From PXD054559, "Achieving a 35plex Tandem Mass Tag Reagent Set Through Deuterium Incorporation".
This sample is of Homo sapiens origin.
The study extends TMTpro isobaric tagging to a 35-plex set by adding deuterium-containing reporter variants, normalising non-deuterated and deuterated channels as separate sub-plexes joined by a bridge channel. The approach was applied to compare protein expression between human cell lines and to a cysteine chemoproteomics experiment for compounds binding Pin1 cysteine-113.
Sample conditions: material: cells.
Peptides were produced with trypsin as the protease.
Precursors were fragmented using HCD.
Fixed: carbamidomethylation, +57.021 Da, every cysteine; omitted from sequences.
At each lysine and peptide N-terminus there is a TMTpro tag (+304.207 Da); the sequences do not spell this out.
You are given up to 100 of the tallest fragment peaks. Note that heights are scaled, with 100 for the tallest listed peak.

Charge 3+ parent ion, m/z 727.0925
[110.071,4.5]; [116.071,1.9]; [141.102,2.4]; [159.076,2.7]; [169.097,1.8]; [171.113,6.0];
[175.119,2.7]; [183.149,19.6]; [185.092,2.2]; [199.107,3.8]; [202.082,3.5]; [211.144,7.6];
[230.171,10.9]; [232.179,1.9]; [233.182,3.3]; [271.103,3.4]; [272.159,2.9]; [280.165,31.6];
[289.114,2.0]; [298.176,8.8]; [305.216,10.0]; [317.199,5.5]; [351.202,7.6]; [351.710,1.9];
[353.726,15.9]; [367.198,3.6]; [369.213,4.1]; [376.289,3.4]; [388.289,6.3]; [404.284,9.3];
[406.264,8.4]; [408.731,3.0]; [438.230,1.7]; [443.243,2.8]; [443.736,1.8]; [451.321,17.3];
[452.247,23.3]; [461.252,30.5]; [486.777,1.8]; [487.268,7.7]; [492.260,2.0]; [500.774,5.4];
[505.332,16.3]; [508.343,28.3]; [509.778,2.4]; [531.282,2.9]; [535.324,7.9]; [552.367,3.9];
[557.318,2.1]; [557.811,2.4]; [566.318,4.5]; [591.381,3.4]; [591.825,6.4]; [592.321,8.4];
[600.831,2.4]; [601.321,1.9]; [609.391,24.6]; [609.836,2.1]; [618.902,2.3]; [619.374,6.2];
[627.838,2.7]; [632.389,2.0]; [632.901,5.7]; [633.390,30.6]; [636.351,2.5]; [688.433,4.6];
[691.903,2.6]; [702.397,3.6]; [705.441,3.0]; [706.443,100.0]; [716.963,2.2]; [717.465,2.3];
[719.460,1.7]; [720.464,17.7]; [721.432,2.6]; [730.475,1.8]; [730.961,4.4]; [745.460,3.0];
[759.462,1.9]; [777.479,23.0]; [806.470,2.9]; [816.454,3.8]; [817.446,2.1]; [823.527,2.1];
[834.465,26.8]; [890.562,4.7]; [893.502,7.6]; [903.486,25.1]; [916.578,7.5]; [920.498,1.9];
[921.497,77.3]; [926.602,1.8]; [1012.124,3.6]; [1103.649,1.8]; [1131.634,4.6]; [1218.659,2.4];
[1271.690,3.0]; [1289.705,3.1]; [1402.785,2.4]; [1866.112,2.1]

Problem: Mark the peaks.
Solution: 451.32 = y1, 508.34 = y2, 609.39 = y3, 706.44 = y4, 353.73 = y4++, 777.48 = y5, 890.56 = y6, 406.26 = b1, 505.33 = b2, 633.39 = b3, 834.47 = b5, 921.50 = b6, 1131.63 = b8, 1218.66 = b9, 1289.71 = b10, 1402.79 = b11, 591.38 = y3-H2O, 688.43 = y4-H2O, 759.46 = y5-H2O, 816.45 = b5-H2O, 817.45 = b5-NH3, 903.49 = b6-H2O, 1271.69 = b10-H2O, 806.47 = a5, 893.50 = a6, 141.10 = internal AP-CO, 159.08 = internal SA, 169.10 = internal AP, 171.11 = internal PT-CO, 183.15 = internal PI-CO, 185.09 = internal SP, 199.11 = internal PT, 202.08 = internal SN, 211.14 = internal PI, 271.10 = internal SNS-H2O, 272.16 = internal ISA, 280.17 = internal SPI-H2O, 289.11 = internal SNS, 298.18 = internal SPI, 369.21 = internal PISA, 305.22 = tag ion

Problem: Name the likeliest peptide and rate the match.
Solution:
1. TVQSNSPISALAPTGK [99%]

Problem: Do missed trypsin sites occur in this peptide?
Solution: Missed sites: 0.

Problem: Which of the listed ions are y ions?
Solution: y1, y2, y3, y4, y5 and y6.

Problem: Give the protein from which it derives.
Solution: Vesicle-associated membrane protein-associated protein B/C (VAPB, O95292), residues 201 to 216.